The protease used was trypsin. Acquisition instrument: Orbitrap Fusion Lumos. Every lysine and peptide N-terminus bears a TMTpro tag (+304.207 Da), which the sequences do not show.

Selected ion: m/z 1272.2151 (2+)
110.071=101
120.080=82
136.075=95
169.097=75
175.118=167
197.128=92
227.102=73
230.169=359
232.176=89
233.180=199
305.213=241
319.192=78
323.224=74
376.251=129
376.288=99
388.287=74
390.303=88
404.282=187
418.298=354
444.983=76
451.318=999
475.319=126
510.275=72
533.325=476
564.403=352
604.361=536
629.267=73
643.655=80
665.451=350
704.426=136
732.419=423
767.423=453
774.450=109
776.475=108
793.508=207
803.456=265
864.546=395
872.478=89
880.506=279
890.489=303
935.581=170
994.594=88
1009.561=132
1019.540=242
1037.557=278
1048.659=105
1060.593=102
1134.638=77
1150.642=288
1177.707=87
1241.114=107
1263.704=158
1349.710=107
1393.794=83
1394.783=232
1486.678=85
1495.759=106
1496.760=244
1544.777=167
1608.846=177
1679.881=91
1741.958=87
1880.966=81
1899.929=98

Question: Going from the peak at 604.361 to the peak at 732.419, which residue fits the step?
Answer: The peaks are 128.058 apart, matching glutamine (Q) with residue mass 128.059.

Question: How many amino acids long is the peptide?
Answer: Length: 18 residues.

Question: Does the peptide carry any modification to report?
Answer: Negative.

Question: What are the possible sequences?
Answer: LDAQASFLSEELAAQTIK
Confidence: near certain, 99%

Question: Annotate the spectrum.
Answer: {"451.318": "y1+", "604.361": "b3+", "533.325": "b2+", "732.419": "b4+", "864.546": "y5+", "418.298": "b1+", "564.403": "y2+", "665.451": "y3+", "890.489": "b6+", "1150.642": "b8+", "1037.557": "b7+", "803.456": "b5+", "1019.540": "b7-H2O+", "305.213": "cleaved tag", "793.508": "y4+", "1608.846": "b12+", "935.581": "y6+", "1263.704": "prec-NH3++", "704.426": "a4+", "1009.561": "a7+", "776.475": "y4-NH3+", "1495.759": "b11+", "1048.659": "y7+", "1679.881": "b13+", "872.478": "b6-H2O+", "390.303": "a1+", "1177.707": "y8+", "1393.794": "y10+", "120.080": "imm(F)"}

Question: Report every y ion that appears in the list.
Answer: y1, y2, y3, y4, y5, y6, y7, y8 and y10.